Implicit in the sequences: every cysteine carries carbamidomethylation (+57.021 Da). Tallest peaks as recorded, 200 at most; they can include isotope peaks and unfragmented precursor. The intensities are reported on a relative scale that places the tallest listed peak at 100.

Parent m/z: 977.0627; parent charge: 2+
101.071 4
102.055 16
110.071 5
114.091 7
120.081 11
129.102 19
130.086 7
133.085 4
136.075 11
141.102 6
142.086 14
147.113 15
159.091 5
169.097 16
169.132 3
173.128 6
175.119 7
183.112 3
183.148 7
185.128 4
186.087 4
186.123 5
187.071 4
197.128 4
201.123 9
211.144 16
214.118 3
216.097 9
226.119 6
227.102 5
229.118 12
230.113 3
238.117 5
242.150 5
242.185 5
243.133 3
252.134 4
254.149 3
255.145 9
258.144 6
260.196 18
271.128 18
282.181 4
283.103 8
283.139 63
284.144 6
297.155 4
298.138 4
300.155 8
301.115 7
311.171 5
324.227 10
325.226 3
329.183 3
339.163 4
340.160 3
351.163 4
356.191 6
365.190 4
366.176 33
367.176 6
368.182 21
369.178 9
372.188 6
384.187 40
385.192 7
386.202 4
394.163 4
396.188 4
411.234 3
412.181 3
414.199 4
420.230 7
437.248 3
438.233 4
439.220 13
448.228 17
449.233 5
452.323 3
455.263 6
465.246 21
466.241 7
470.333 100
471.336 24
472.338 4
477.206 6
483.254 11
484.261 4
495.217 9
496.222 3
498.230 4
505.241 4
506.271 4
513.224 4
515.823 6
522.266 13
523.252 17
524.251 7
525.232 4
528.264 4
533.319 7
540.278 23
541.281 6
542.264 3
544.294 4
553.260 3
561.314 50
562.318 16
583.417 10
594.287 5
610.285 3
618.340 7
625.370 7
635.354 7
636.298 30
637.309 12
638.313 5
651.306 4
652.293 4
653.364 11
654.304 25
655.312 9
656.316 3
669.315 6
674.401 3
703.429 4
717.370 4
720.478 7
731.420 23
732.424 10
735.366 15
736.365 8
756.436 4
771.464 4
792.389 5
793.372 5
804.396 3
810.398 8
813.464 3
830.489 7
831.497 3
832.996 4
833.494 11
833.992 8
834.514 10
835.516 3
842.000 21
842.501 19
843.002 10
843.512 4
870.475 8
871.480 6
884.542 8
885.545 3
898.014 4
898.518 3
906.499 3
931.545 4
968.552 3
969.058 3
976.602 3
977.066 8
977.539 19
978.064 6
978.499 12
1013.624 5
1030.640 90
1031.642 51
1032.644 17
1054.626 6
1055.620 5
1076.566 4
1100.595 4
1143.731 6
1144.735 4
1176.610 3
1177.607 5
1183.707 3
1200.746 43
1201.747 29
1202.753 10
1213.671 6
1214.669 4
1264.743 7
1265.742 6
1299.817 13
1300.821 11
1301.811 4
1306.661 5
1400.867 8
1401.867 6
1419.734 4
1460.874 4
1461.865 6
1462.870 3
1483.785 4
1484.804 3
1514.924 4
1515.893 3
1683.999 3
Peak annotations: 147.113 = y1 +K; 260.196 = y2 +L; 470.333 = y4 +PL; 583.417 = y5 +I; 720.478 = y6 +H; 834.514 = y7 +N; 1030.640 = y9 +PV; 515.823 = y9++; 1143.731 = y10 +I; 1200.746 = y11 +G; 1299.817 = y12 +V; 1400.867 = y13 +T; 842.000 = y16++ +PAN; 142.086 = b1 +(ac)-V; 271.128 = b2 +E; 368.182 = b3 +P; 439.220 = b4 +A; 553.260 = b5 +N; 654.304 = b6 +T; 810.398 = b8 +VG; 1483.785 = b14; 129.102 = y1-H2O; 130.086 = y1-NH3; 242.185 = y2-H2O; 452.323 = y4-H2O; 832.996 = y16-H2O++; 833.494 = y16-NH3++; 898.014 = y17-NH3++; 636.298 = b6-H2O; 735.366 = b7-H2O; 792.389 = b8-H2O; 793.372 = b8-NH3; 114.091 = a1; 243.133 = a2; 968.552 = prec-NH3++; 977.066 = prec++; 141.102 = internal PA-CO; 169.097 = internal PA; 169.132 = internal PV-CO; 173.128 = internal TV-CO; 183.112 = internal TV-H2O; 183.148 = internal IP-CO; 186.087 = internal AN; 186.123 = internal VN-CO; 197.128 = internal PV; 201.123 = internal TV; 211.144 = internal IP; 214.118 = internal VN; 216.097 = internal NT; 227.102 = internal EP; 258.144 = internal TVG; 283.139 = internal PAN; 298.138 = internal EPA; 311.171 = internal PVN; 324.227 = internal IPL; 365.190 = internal NHI; 372.188 = internal NTVG; 384.187 = internal PANT; 386.202 = internal ANTV; 412.181 = internal EPAN; 448.228 = internal PVNH; 483.254 = internal PANTV; 540.278 = internal PANTVG; 561.314 = internal PVNHI; 102.055 = Imm-E; 110.071 = Imm-H; 284.144 = internal PAN iso1; 385.192 = internal PANT iso1; 449.233 = internal PVNH iso1; 471.336 = y4 iso1; 472.338 = y4 iso2; 484.261 = internal PANTV iso1; 541.281 = internal PANTVG iso1; 562.318 = internal PVNHI iso1; 655.312 = b6 iso1; 656.316 = b6 iso2; 736.365 = b7-H2O iso1; 833.992 = y16-NH3++ iso1; 835.516 = y7 iso1; 842.501 = y16++ iso1; 843.002 = y16++ iso2; 898.518 = y17-NH3++ iso1; 969.058 = prec-NH3++ iso1; 1031.642 = y9 iso1; 1032.644 = y9 iso2; 1144.735 = y10 iso1; 1201.747 = y11 iso1; 1202.753 = y11 iso2; 1300.821 = y12 iso1; 1401.867 = y13 iso1
Ranked matches:
  (ac)-VEPANTVGIPVNHIPLLK (very strong)
Modifications: acetylation on the N-terminus
Calculated mass: 1952.1095 Da
Precursor error: +0.7 ppm
Share of listed intensity explained: 64%
Cleavages seen: 15 of 17
Protein match: UDP-arabinopyranose mutase 1 (RGP1, Q9SRT9)
Species: Arabidopsis thaliana
Neutral mass: 1952.111 Da
Stretches of unproven order: P10-V11, P15-L16

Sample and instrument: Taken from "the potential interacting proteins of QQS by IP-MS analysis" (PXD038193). Sample: Arabidopsis thaliana. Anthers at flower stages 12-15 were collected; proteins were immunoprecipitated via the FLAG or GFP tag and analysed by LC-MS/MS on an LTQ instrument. Conditions of this sample: material: anthers; time: flower stage 12-15; genotype: QQS overexpression (35S:QQS-Flag); extract: anti-FLAG immunoprecipitation. Proteins were digested with trypsin. Instrument: LTQ (fragmentation by HCD).